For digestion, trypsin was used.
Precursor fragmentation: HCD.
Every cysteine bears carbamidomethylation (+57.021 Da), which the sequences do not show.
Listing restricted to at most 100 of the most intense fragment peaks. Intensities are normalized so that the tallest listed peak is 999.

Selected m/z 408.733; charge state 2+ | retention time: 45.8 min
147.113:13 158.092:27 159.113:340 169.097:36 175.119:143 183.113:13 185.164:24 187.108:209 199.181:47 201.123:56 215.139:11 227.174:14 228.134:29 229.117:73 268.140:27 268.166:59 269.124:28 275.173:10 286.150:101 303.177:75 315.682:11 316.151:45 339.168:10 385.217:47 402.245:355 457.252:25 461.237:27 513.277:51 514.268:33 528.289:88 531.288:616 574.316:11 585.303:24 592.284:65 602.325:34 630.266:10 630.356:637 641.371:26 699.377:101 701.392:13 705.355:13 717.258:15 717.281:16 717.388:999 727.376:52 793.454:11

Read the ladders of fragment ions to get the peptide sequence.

The neutral mass of the precursor (m/z 408.733, 2+) is 815.451 Da.

y ions read from the C-terminal end; the starting point is water plus a proton (19.018):
y1 175.119: +156.101 = R
y2 303.177: +128.058 = Q
y3 402.245: +99.068 = V
y4 531.288: +129.043 = E
y5 630.356: +99.068 = V
y6 717.388: +87.032 = S
From the last y ion to the whole peptide (MH+): 99.07 = V

Matched peptide: VSVEVQR. Calculated mass: 815.450 Da.

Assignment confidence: confident, 99%
Peak assignments:
  175.119 y1 +R
  303.177 y2 +Q
  402.245 y3 +V
  531.288 y4 +E
  630.356 y5 +V
  315.682 y5++
  717.388 y6 +S
  187.108 b2 +VS
  158.092 y1-NH3
  286.150 y2-NH3
  385.217 y3-NH3
  513.277 y4-H2O
  699.377 y6-H2O
  169.097 b2-H2O
  268.166 b3-H2O
  159.113 a2
  201.123 internal-VE-CO
  228.134 internal-VQ
  229.117 internal-VE
  316.151 internal-SVE